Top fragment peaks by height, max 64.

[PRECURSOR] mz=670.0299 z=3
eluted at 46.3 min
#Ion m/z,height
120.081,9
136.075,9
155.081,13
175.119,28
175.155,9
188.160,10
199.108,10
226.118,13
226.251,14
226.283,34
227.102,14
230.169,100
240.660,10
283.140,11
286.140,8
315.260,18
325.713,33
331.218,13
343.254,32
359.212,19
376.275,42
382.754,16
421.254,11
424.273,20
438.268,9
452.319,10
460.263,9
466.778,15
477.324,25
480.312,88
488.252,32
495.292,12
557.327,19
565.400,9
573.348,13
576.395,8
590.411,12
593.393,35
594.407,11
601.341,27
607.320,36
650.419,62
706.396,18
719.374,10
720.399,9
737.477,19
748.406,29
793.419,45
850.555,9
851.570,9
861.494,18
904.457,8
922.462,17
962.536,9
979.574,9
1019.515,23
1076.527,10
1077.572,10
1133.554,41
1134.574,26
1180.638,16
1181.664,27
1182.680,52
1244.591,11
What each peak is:
175.119  y1 +R
421.254  y3 +VF
607.320  y5 +GE
793.419  y7 +SV
922.462  y8 +E
1019.515  y9 +P
1076.527  y10 +G
1133.554  y11 +G
343.254  b1 +[+229.1629]-I
480.312  b2 +H
240.660  b2^2
593.393  b3 +L
650.419  b4 +G
325.713  b4^2
438.268  b6^2 +PQ
466.778  b7^2 +G
495.292  b8^2 +G
904.457  y8-H2O
1244.591  y12-NH3
315.260  a1
452.319  a2
565.400  a3
155.081  int(GP)
199.108  int(PE-CO)
226.118  int(PQ)
227.102  int(PE)
283.140  int(GPQ)
286.140  int(VGE)
120.081  F immonium
230.169  tag ion
Interpretation: [+229.1629]-IHLGPQGGPESVGEVFR (confidence 0.99)
Modified residues: a TMT 6/10/11-plex tag on the N-terminus
Elemental formula: C87[13C]4H143N24[15N]O26
Error: -3.1 ppm
Bonds covered: 12 of 16
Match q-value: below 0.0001
Precursor neutral mass: 2007.068 Da

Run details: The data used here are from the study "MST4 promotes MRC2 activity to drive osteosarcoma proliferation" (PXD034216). Sample species: Homo sapiens. The sample: strain: SaOS-2; material: osteosarcoma cells; tmt mix: MST4 overexpression and empty vector control, three replicates each. Proteins were cut into peptides with trypsin. Fragmentation: HCD; instrument: Orbitrap Fusion.